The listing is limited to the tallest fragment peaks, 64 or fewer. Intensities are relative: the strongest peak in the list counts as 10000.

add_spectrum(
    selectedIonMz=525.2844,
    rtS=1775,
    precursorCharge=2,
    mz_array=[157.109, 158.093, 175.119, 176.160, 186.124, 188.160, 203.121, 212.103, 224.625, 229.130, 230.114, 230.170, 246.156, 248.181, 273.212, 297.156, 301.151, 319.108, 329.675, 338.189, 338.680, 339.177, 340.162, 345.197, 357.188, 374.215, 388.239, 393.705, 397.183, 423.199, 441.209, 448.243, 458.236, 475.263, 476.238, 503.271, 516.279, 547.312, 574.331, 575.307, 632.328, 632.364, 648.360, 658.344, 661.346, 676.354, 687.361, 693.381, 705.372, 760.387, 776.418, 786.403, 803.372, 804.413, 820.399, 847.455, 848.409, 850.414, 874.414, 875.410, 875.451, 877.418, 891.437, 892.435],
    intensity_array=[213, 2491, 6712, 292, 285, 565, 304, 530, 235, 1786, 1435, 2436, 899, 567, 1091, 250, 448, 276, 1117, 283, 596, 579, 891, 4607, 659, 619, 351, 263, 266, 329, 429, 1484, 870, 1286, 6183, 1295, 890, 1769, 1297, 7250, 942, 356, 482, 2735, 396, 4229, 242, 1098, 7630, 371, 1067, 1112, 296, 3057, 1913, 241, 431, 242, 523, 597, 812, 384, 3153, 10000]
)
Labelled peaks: y1-H2O at 157.11; y1-NH3 at 158.09; y1 at 175.12; int. TQ-H2O at 212.10; y2-NH3 at 229.13; int. TQ at 230.11; tag ion at 230.17; y2 at 246.16; int. TQA at 301.15; b1 at 345.20; y3-NH3 at 357.19; y3 at 374.22; a2 at 448.24; y4 at 475.26; b2 at 476.24; precursor-H2O²⁺ at 516.28; a3 at 547.31; y5 at 574.33; b3 at 575.31; a4 at 648.36; b4-H2O at 658.34; b4 at 676.35; y6-H2O at 687.36; y6 at 705.37; a5 at 776.42; b5-H2O at 786.40; b5 at 804.41; a6 at 847.46; b6 at 875.45
Top hit: (tmt)-DMVTQAR
Match probability: 99%
Bond coverage: 6 of 6
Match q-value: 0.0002
Protein: BcDNA.GH08312 (Sap-r, Q9Y125)
Taxon: Drosophila melanogaster
Precursor neutral mass: 1048.554 Da
Stretches of unproven order: none

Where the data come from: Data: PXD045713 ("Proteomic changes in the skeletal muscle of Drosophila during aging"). Sample: Drosophila melanogaster. Recorded for this sample: run type: fraction series; strain: w1118; material: thorax (skeletal muscle), male; mixed conditions: age 1 week and 8 weeks; fraction: 10. Enzyme used for proteolysis: trypsin. Recorded with HCD fragmentation (instrument: Orbitrap Fusion).